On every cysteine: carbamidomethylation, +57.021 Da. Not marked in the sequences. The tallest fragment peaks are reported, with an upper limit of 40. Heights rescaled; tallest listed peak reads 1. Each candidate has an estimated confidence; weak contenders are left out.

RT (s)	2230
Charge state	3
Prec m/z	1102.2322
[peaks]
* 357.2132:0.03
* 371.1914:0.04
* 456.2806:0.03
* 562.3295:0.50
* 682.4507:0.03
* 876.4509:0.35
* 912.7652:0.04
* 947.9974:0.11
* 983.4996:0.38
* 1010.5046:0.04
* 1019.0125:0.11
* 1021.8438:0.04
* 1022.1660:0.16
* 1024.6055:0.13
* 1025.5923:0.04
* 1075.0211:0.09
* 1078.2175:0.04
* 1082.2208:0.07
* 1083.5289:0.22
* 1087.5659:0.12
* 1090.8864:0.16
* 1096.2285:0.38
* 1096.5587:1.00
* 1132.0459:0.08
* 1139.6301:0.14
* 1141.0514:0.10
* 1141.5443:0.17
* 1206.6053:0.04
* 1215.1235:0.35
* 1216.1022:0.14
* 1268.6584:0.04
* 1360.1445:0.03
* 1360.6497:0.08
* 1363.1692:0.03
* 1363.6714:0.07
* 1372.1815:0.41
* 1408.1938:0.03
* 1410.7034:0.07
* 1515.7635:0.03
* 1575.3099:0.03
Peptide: LKDVLLQVDDERRNAEQYKDQADKASTR
Probability: 90%
Close rivals: none close
Modified residues: none; Chemical formula: C138H230N44O50; Monoisotopic mass: 3303.6807 Da; Share of listed intensity explained: 85%; Backbone bonds with an ion: 10 of 27; Protein: Myosin-9 (MYH9, P35579); Position in protein: 1844-1871; Organism: Homo sapiens; Order not fixed by the main ion series: L1-K2, Q7-D9, R12-E16, Q17-D20, Q21-D23, K24-R28
Fragment assignments: 357.2132 is b3 | 456.2806 is b4 | 562.3295 is y5 | 682.4507 is b6 | 876.4509 is y8 | 947.9974 is b16++ | 983.4996 is y25+++ | 1010.5046 is y17-NH3++ | 1019.0125 is y17++ | 1021.8438 is y26+++ | 1024.6055 is b9 | 1075.0211 is y18-NH3++ | 1083.5289 is y18++ | 1096.2285 is prec-H2O+++ | 1096.5587 is prec-NH3+++ | 1132.0459 is y19-H2O++ | 1139.6301 is b10 | 1141.0514 is y19++ | 1141.5443 is y19++ isotope | 1206.6053 is b20-NH3++ | 1215.1235 is b20++ | 1268.6584 is b11 | 1360.1445 is y23-NH3++ | 1360.6497 is y23-NH3++ isotope | 1363.1692 is b23-H2O++ | 1363.6714 is b23-NH3++ | 1372.1815 is b23++ | 1410.7034 is y12

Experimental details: The sample under study is from Homo sapiens. Sample conditions: clinical group: rheumatoid arthritis; material: CD14+ monocytes; method: LC-MS/MS Q Exactive. Proteins were cut into peptides with trypsin. Frag. method: HCD.